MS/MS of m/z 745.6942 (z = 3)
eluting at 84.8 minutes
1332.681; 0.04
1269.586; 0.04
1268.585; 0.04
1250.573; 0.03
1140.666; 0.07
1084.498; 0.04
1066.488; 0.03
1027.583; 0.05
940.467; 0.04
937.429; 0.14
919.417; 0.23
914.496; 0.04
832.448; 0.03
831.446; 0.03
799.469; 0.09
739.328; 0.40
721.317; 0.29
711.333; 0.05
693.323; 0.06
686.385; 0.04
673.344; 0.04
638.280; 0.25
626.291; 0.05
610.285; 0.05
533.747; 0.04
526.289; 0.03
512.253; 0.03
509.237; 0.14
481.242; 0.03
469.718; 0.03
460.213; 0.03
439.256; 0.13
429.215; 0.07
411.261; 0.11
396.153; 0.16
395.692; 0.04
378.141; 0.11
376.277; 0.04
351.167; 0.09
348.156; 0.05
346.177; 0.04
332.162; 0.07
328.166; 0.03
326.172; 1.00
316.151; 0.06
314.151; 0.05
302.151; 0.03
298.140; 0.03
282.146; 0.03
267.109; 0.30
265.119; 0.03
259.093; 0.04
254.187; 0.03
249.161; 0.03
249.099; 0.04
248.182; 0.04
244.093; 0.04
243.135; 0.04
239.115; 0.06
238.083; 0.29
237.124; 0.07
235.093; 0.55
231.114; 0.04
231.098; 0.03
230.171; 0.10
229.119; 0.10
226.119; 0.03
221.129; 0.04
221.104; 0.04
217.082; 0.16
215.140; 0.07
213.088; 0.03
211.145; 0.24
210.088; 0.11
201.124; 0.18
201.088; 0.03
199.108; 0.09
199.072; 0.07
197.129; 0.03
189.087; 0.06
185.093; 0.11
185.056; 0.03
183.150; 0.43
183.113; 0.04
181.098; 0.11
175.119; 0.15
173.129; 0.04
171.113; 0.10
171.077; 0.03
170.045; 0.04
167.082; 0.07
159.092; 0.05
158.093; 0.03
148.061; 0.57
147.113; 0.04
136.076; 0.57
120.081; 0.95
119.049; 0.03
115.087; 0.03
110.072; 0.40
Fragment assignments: Imm-H at 110.072, Imm-F at 120.081, Imm-Y at 136.076, y1 at 148.061, internal TP-CO at 171.113, internal IS-CO at 173.129, internal TP-H2O at 181.098, internal IS-H2O at 183.113, internal IP-CO at 183.150, internal TP at 199.108, internal IS at 201.124, internal IP at 211.145, internal ET-H2O at 213.088, internal EL-CO at 215.140, y2-H2O at 217.082, internal ID at 229.119, internal ET at 231.098, y2 at 235.093, internal TY-CO at 237.124, a2 at 239.115, internal EL at 243.135, b2-H2O at 249.099, internal EE at 259.093, internal TY at 265.119, b2 at 267.109, internal DIS-H2O at 298.140, internal DIS at 316.151, internal PID at 326.172, internal PTF-H2O at 328.166, internal PTF at 346.177, b3-H2O at 378.141, b3 at 396.153, internal IPID at 439.256, b8-H2O^2 at 460.213, a4 at 481.242, b4 at 509.237, internal PIDIS at 526.289, b9-H2O^2 at 533.747, a5 at 610.285, b5 at 638.280, y6 at 673.344, a6 at 711.333, b6-H2O at 721.317, b6 at 739.328, b8-H2O at 919.417, b8 at 937.429, b9-H2O at 1066.488, b9 at 1084.498, b11-H2O at 1268.585, b11-H2O M+1 at 1269.586
Putative IDs:
* HEELETPTFTTYIPIDISE	high, 99%
Mods: none
Precursor error: -1.0 ppm
Matched intensity: 76%
Bonds covered: 10 of 18
Precursor neutral mass: 2234.061 Da
Order not fixed by the main ion series: H1-E2, P7-T8, T10-I13, P14-I17

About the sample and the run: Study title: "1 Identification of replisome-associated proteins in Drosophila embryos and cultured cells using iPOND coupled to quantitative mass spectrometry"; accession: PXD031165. The sample is from Drosophila melanogaster. Experimental condition: extract: iPOND streptavidin pull-down of EdU-labelled nascent chromatin; multiplexed conditions: EdU pulse and thymidine chase replicates. Protein cleavage by trypsin. The fragmentation method was HCD.